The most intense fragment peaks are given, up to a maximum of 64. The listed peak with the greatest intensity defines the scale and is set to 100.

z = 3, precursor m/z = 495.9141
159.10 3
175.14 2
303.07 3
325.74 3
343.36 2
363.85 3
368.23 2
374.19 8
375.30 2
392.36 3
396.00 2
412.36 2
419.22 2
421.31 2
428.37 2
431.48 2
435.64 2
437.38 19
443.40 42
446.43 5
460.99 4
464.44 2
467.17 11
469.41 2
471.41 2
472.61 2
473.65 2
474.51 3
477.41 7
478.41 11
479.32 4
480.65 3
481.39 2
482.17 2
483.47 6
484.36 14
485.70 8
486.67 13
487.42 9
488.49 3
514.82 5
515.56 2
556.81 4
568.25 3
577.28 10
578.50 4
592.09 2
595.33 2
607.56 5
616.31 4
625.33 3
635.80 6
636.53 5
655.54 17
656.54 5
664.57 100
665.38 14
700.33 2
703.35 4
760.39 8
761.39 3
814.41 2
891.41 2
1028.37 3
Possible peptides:
1. SAGGGKHMGSELAQR | 0.99
Mods: none; Formula: C59H100N22O21S; Calculated monoisotopic mass: 1484.7154 Da; Organism: Pisum sativum; Neutral mass: 1484.720 Da; Residues the ladder does not order: G4-K6
Labelled peaks: 159.10 b2; 175.14 y1; 303.07 y2; 363.85 b8++; 374.19 y3; 375.30 y3 M+1; 392.36 b9++; 437.38 y8-H2O++ or y13-H2O+++; 443.40 y13+++; 446.43 y8++; 467.17 y14+++; 487.42 y4; 488.49 y4 M+1; 514.82 y9++; 556.81 b12++; 577.28 b7-H2O; 595.33 b7; 616.31 y5; 635.80 y12++; 655.54 y13-H2O++; 664.57 y13++; 703.35 y6; 760.39 y7; 761.39 y7 M+1; 891.41 y8; 1028.37 y9

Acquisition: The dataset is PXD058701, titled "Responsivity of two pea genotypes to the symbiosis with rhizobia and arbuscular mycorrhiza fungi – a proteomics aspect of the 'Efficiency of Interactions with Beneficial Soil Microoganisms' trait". The biological material was derived from Lathyrus oleraceus. Sample conditions: strain: k-8274 (cv. Vendevil, highly responsive); material: root; treatment: Rhizobium leguminosarum bv. viciae RCAM 1026 + arbuscular mycorrhizal fungi; time: 4 weeks growth; medium: non-sterile soil. Proteolysis: trypsin. The spectra come from LTQ Orbitrap, and fragmentation was by CID. Fragment masses are of low resolution, good to about 0.5 m/z.